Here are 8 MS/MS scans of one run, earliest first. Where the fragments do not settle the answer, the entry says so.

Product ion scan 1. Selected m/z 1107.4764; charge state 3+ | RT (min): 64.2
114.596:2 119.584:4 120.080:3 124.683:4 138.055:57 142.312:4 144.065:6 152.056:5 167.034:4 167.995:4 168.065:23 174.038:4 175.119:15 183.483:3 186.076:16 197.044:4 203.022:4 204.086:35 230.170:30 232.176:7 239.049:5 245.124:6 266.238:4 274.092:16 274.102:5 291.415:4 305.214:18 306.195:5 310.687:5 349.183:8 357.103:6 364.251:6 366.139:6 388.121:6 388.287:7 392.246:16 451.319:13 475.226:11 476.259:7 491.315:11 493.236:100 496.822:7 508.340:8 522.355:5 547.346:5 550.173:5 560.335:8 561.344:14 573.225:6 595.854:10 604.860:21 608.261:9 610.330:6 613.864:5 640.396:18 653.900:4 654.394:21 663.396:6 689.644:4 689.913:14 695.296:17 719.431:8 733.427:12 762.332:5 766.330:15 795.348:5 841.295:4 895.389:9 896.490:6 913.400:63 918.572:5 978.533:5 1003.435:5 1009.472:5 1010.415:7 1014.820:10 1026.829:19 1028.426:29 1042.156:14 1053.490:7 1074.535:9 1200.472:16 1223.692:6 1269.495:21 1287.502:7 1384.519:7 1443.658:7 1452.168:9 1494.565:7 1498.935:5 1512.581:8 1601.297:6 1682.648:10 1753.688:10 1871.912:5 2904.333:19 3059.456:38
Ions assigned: 175.119 = y1 +R, 349.183 = y3 +SS, 493.236 = y5 +GS, 608.261 = y6 +D, 695.296 = y7 +S, 766.330 = y8 +A, 913.400 = y9 +F, 1028.426 = y10 +D, 1200.472 = y12 +GD, 392.246 = b1 +(+304.21)-S, 491.315 = b2 +V, 610.330 = b5²⁺ +S(+79.97)K(+304.21)E, 245.124 = y2-NH3, 475.226 = y5-H2O, 895.389 = y9-H2O, 1010.415 = y10-H2O, 1269.495 = y13-H3PO4, 1384.519 = y14-H3PO4, 1512.581 = y16-H3PO4, 560.335 = b3-H3PO4, 496.822 = b4-H3PO4²⁺, 561.344 = b5-H3PO4²⁺, 604.860 = b6-H3PO4²⁺, 654.394 = b7-H3PO4²⁺, 689.913 = b8-H3PO4²⁺, 733.427 = b9-H3PO4²⁺, 364.251 = a1, 274.102 = internal ASD, 120.080 = F immonium, 305.214 = whole tag
First choice: (+304.21)-SVS(+79.97)K(+304.21)ESVASM(+15.99)GADS(+79.97)GDDFASDGSSSR [99%]
Calculated monoisotopic mass: 3319.4086 Da

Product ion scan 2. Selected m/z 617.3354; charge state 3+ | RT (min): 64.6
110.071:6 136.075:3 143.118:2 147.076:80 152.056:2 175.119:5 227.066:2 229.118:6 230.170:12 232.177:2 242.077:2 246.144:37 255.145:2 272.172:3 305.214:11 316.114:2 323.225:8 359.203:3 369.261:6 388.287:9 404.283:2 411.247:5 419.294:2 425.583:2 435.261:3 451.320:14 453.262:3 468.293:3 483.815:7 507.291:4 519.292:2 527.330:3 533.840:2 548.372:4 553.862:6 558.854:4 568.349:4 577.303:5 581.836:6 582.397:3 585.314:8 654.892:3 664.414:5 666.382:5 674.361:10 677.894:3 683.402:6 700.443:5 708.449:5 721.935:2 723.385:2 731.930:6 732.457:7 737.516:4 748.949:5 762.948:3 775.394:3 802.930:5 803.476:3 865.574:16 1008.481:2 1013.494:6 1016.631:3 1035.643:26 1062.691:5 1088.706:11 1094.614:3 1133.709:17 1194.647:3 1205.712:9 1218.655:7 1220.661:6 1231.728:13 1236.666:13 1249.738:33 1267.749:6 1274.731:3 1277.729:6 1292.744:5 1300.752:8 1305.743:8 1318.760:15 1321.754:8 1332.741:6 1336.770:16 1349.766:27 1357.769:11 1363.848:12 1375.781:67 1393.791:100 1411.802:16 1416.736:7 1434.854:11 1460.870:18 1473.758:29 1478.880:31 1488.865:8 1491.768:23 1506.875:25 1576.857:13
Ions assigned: 147.076 = y1 +Q, 246.144 = y2 +V, 737.516 = b1 +(+304.21)-K(+304.21), 369.261 = b1²⁺, 865.574 = b2 +Q, 483.815 = b3²⁺ +T, 674.361 = b6²⁺ +S(+79.97)VD, 1491.768 = b8 +SG, 802.930 = b9²⁺ +I, 229.118 = y2-NH3, 1035.643 = b4-H3PO4, 1249.738 = b6-H3PO4, 1336.770 = b7-H3PO4, 1416.736 = b7-H2O, 1393.791 = b8-H3PO4, 1473.758 = b8-H2O, 1506.875 = b9-H3PO4, 803.476 = b10-H3PO4²⁺, 305.214 = whole tag
First choice: (+304.21)-K(+304.21)QTS(+79.97)VDSGIVQ [85%]; alternatively (+304.21)-K(+304.21)QTSVDS(+79.97)GIVQ [10%]
Positional isomers that this scan does not fully resolve.
Calculated monoisotopic mass: 1848.9843 Da

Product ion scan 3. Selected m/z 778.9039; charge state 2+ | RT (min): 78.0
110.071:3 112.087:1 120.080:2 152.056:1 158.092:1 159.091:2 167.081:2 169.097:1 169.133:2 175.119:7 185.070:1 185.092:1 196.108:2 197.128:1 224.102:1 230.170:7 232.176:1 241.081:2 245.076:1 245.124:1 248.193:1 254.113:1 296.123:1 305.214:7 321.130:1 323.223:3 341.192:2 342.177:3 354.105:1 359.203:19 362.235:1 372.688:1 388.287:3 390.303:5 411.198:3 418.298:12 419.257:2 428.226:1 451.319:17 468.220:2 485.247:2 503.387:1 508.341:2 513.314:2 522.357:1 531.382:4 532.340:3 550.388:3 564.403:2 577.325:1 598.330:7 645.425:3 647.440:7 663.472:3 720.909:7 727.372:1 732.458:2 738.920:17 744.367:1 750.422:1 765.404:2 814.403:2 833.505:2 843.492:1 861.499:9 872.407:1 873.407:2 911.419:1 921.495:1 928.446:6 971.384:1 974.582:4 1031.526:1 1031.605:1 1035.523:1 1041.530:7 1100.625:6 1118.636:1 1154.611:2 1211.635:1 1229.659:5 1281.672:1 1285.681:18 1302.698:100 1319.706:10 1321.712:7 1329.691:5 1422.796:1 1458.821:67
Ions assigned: 175.119 = y1 +R, 359.203 = y3 +PS, 418.298 = b1 +(+304.21)-L, 531.382 = b2 +I, 645.425 = b3 +N, 732.458 = b4 +S, 861.499 = b5 +E, 974.582 = b6 +L, 1031.605 = b7 +G, 158.092 = y1-NH3, 245.124 = y2-NH3, 341.192 = y3-H2O, 342.177 = y3-NH3, 428.226 = y4-H3PO4, 485.247 = y5-H3PO4, 598.330 = y6-H3PO4, 727.372 = y7-H3PO4, 814.403 = y8-H3PO4, 928.446 = y9-H3PO4, 1041.530 = y10-H3PO4, 843.492 = b5-H2O, 1100.625 = b8-H3PO4, 390.303 = a1, 503.387 = a2, 833.505 = a5, 112.087 = R-NH3 immonium, 305.214 = whole tag
First choice: (+304.21)-LINSELGS(+79.97)PSR [99%]
Calculated monoisotopic mass: 1555.7932 Da

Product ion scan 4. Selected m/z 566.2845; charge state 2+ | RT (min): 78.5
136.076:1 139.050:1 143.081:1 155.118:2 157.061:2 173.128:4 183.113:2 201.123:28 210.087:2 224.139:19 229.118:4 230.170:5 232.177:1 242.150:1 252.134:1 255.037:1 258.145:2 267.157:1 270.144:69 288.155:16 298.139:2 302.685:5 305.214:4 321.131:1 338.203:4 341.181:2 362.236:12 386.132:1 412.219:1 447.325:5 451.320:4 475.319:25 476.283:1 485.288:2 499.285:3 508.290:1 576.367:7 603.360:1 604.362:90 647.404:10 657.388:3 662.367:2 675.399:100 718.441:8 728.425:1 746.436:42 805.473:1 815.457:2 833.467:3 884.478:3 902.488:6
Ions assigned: 386.132 = y3 +SS(+79.97)L, 362.236 = b1 +(+304.21)-G, 475.319 = b2 +L, 604.362 = b3 +E, 675.399 = b4 +A, 746.436 = b5 +A, 833.467 = b6 +S, 201.123 = y2-H3PO4, 288.155 = y3-H3PO4, 657.388 = b4-H2O, 728.425 = b5-H2O, 815.457 = b6-H2O, 902.488 = b7-H3PO4, 447.325 = a2, 576.367 = a3, 647.404 = a4, 718.441 = a5, 805.473 = a6, 143.081 = internal AA, 255.037 = internal SS(+79.97), 305.214 = whole tag
First choice: (+304.21)-GLEAASS(+79.97)L [98%]
Calculated monoisotopic mass: 1130.5545 Da; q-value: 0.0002

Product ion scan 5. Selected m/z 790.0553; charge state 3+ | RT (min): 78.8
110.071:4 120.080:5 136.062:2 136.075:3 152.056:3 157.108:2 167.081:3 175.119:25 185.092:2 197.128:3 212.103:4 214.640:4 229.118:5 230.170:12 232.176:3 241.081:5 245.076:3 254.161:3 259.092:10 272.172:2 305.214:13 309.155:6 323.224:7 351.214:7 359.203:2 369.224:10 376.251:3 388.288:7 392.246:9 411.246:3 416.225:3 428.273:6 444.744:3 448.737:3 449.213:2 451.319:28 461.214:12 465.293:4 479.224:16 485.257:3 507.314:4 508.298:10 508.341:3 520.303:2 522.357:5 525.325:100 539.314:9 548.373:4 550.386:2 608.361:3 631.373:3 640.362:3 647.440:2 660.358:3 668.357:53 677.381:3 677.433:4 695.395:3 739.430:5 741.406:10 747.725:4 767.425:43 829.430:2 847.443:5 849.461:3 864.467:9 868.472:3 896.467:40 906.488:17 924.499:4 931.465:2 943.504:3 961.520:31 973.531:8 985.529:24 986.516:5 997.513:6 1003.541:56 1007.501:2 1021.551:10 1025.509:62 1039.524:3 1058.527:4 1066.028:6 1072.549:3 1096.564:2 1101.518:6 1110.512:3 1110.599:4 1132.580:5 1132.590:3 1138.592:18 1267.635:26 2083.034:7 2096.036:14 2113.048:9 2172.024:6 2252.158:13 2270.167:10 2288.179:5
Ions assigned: 175.119 = y1 +R, 428.273 = y3 +PR, 214.640 = y3²⁺, 525.325 = y4 +P, 1101.518 = y9, 392.246 = b1 +(+304.21)-S, 539.314 = b2 +F, 668.357 = b3 +E, 767.425 = b4 +V, 896.467 = b5 +E, 1025.509 = b6 +E, 1138.592 = b7 +I, 1267.635 = b8 +E, 157.108 = y1-H2O, 411.246 = y3-NH3, 507.314 = y4-H2O, 508.298 = y4-NH3, 608.361 = y5-H3PO4, 695.395 = y6-H3PO4, 906.488 = y8-H3PO4, 1003.541 = y9-H3PO4, 1132.590 = y10-H3PO4, 1007.501 = b6-H2O, 640.362 = a3, 739.430 = a4, 868.472 = a5, 997.513 = a6, 1110.599 = a7, 212.103 = internal PN, 229.118 = internal EV, 241.081 = internal EE-H2O, 254.161 = internal PR, 259.092 = internal EE, 309.155 = internal PPN, 351.214 = internal PPR, 120.080 = F immonium, 305.214 = whole tag
First choice: (+304.21)-SFEVEEIEPPNST(+79.97)PPRR [90%]; alternatively (+304.21)-SFEVEEIEPPNS(+79.97)TPPRR [10%]
Positional isomers that this scan does not fully resolve.
Calculated monoisotopic mass: 2367.1432 Da

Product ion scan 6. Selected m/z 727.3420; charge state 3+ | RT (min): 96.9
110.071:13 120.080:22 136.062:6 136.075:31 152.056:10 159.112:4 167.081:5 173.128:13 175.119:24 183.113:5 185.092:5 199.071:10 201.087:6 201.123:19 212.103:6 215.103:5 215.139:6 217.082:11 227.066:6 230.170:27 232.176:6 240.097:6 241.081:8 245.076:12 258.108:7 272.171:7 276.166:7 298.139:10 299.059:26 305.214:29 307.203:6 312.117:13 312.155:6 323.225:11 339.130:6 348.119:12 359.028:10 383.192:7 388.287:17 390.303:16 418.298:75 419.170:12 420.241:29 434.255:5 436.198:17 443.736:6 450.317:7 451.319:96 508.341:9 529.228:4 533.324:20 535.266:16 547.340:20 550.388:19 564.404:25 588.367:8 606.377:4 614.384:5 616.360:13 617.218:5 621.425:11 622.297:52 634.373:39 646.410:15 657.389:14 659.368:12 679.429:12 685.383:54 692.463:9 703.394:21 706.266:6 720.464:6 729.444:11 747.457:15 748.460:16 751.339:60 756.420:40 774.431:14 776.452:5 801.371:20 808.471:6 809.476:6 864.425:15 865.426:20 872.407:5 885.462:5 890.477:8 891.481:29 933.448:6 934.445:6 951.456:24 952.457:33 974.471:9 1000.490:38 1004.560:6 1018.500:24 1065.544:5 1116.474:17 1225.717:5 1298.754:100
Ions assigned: 175.119 = y1 +R, 276.166 = y2 +T, 436.198 = y3 +C(+57.02), 535.266 = y4 +V, 622.297 = y5 +S, 751.339 = y6 +E, 864.425 = y7 +L, 951.456 = y8 +S, 418.298 = b1 +(+304.21)-L, 801.371 = b4 +TS(+79.97)D, 872.407 = b5 +A, 1116.474 = b7 +ED, 419.170 = y3-NH3, 933.448 = y8-H2O, 588.367 = b3-H3PO4, 703.394 = b4-H3PO4, 774.431 = b5-H3PO4, 1018.500 = b7-H3PO4, 390.303 = a1, 305.214 = whole tag, 934.445 = y8-H2O isotope
First choice: (+304.21)-LTS(+79.97)DAEDLSLESVC(+57.02)TR [65%]; alternatively (+304.21)-LT(+79.97)SDAEDLSLESVC(+57.02)TR [30%]
Positional isomers that this scan does not fully resolve.

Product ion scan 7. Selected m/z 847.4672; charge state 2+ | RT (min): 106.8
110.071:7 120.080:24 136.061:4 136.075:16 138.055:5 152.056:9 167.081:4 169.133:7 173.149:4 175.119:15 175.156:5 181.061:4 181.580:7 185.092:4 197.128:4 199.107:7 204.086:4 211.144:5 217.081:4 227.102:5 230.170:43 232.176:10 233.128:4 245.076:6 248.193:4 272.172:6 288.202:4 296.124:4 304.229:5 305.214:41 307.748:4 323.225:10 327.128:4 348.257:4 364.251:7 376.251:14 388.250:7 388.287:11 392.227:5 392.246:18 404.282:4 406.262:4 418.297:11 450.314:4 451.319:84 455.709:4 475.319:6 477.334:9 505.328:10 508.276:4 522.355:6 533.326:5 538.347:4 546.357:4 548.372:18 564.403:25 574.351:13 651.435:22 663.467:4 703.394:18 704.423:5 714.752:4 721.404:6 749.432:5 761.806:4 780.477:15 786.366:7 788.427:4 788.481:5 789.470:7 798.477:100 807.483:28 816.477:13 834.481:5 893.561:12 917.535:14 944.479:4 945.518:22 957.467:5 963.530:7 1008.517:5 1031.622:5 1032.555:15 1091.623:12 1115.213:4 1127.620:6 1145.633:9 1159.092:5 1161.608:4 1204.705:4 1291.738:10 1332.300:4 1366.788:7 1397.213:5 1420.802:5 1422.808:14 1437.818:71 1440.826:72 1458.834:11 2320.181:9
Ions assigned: 451.319 = y1 +K(+304.21), 564.403 = y2 +L, 651.435 = y3 +S, 780.477 = y4 +E, 893.561 = y5 +L, 392.246 = b1 +(+304.21)-S, 505.328 = b2 +L, 1091.623 = y7-H3PO4, 1204.705 = y8-H3PO4, 574.351 = b3-H3PO4, 703.394 = b4-H3PO4, 816.477 = b5-H3PO4, 945.518 = b6-H3PO4, 1032.555 = b7-H3PO4, 1145.633 = b8-H3PO4, 364.251 = a1, 477.334 = a2, 798.477 = parent-H3PO4²⁺, 305.214 = whole tag
First choice: (+304.21)-SLS(+79.97)ELESLK(+304.21) [99%]
Calculated monoisotopic mass: 1692.9196 Da

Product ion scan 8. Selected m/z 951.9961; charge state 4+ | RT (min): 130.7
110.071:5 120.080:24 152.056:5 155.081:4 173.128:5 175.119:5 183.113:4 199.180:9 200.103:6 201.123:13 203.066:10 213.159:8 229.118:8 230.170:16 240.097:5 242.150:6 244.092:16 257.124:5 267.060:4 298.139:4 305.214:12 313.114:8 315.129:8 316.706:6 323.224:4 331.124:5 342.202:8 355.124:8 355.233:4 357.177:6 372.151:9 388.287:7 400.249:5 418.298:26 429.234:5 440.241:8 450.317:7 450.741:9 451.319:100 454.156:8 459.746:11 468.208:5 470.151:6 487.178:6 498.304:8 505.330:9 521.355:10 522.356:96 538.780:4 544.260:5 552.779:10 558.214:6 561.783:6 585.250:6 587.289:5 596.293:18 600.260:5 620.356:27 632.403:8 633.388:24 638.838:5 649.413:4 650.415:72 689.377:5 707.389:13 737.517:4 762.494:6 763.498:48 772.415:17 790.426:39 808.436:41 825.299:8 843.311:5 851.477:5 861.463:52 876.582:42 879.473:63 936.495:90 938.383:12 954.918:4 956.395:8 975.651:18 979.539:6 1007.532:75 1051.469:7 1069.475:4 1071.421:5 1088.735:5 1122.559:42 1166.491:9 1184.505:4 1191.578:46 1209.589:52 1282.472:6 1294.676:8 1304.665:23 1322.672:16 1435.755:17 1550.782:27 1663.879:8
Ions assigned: 451.319 = y1 +K(+304.21), 522.356 = y2 +A, 650.415 = y3 +Q, 763.498 = y4 +L, 876.582 = y5 +L, 975.651 = y6 +V, 1088.735 = y7 +L, 418.298 = b1 +(+304.21)-L, 505.330 = b2 +S, 620.356 = b3 +D, 707.389 = b4 +S, 808.436 = b5 +T, 879.473 = b6 +A, 936.495 = b7 +G, 1007.532 = b8 +A, 1122.559 = b9 +D, 1209.589 = b10 +S, 1322.672 = b11 +L, 1435.755 = b12 +L, 1550.782 = b13 +D, 1663.879 = b14 +I, 632.403 = y3-H2O, 633.388 = y3-NH3, 689.377 = b4-H2O, 790.426 = b5-H2O, 861.463 = b6-H2O, 1191.578 = b10-H2O, 1304.665 = b11-H2O, 851.477 = a6, 979.539 = a8, 1294.676 = a11, 173.128 = internal SL-CO, 183.113 = internal SL-H2O, 200.103 = internal QA, 201.123 = internal SL, 203.066 = internal SD, 213.159 = internal LV, 229.118 = internal LD, 242.150 = internal LQ, 244.092 = internal DQ, 257.124 = internal QQ, 315.129 = internal ADQ, 331.124 = internal GADS, 342.202 = internal LLD, 355.233 = internal LLQ, 357.177 = internal QDL, 372.151 = internal DQQ, 429.234 = internal DSLL, 487.178 = internal DQQD, 305.214 = whole tag
First choice: (+304.21)-LSDSTAGADSLLDISS(+79.97)EADQQDLLVLLQAK(+304.21) [55%]; alternatively (+304.21)-LSDSTAGADSLLDIS(+79.97)SEADQQDLLVLLQAK(+304.21) [45%]
Positional isomers that this scan does not fully resolve.

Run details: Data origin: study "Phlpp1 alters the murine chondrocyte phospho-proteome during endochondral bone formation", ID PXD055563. This sample is of Mus musculus origin. Recorded for this sample: material: chondrocytes; extract: phosphopeptide enriched (Fe-NTA); fraction: 11. Enzymatic digestion was performed using trypsin. Acquisition instrument: Orbitrap Fusion Lumos.